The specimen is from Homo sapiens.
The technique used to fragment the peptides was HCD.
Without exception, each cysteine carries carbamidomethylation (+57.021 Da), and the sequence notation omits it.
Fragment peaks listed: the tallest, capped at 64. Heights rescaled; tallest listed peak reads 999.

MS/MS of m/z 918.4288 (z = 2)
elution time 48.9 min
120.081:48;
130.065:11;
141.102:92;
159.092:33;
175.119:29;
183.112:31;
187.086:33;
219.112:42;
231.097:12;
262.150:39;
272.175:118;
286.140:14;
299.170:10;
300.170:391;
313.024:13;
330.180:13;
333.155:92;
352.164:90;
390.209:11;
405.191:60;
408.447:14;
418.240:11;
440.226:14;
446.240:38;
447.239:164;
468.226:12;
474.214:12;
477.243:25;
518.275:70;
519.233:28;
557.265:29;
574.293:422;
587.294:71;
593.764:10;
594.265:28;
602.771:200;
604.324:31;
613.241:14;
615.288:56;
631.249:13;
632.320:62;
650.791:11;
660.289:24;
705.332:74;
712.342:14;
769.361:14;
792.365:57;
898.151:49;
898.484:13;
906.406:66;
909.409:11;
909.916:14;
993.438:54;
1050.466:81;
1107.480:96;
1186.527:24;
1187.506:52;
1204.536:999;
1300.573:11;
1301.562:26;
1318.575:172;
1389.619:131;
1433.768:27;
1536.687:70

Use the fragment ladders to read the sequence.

The precursor has m/z 918.4288 and charge 2+, which gives a neutral mass of 1834.843 Da.

Take water plus a proton (19.018) as the start and read the y series from the C-terminus:
y1 175.119: +156.101 = R
y2 262.150: +87.031 = S
y3 390.209: +128.059 = Q
y4 477.243: +87.034 = S
y5 574.293: +97.050 = P
y6 705.332: +131.039 = M
y7 792.365: +87.033 = S
y8 906.406: +114.041 = N
y9 993.438: +87.032 = S
y10 1050.466: +57.028 = G
y11 1107.480: +57.014 = G
y12 1204.536: +97.056 = P
y13 1318.575: +114.039 = N
y14 1389.619: +71.044 = A
y15 1536.687: +147.068 = F
The gap from the last y ion to the whole peptide (MH+) is 299.16, which corresponds to maybe L/I + W; order not shown

Reading the b ions from the N-terminus, with a proton (1.007) as the start:
b2 300.170: +299.163 = maybe L/I + W; order not shown
b3 447.239: +147.069 = F
b4 518.275: +71.036 = A
b5 632.320: +114.045 = N

These steps get as far as [299.163]FANPGGSNSMPSQSR, leaving the gaps open.

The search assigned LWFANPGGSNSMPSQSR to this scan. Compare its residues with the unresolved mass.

Gap 299.163 -> LW (299.163)
Whole peptide: calculated 1834.842 Da, measured 1834.843.

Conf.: 0.99
Explained peaks:
immonium F: 120.081
immonium W: 159.092
y(1): 175.119
internal-FA: 219.112
y(2): 262.150
a(2): 272.175
b(2): 300.170
internal-FAN: 333.155
y(3): 390.209
internal-WFA: 405.191
b(3): 447.239
y(4): 477.243
b(4): 518.275
internal-WFAN: 519.233
y(5)-NH3: 557.265
y(5): 574.293
y(12)-H2O^2: 593.764
y(12)^2: 602.771
a(5): 604.324
b(5)-NH3: 615.288
b(5): 632.320
y(13)-H2O^2: 650.791
y(6): 705.332
b(6)-NH3: 712.342
b(7)-NH3: 769.361
y(7): 792.365
y(8): 906.406
prec-NH3^2: 909.916
y(9): 993.438
y(10): 1050.466
y(11): 1107.480
y(12)-H2O: 1186.527
y(12)-NH3: 1187.506
y(12): 1204.536
y(13)-H2O: 1300.573
y(13)-NH3: 1301.562
y(13): 1318.575
y(14): 1389.619
y(15): 1536.687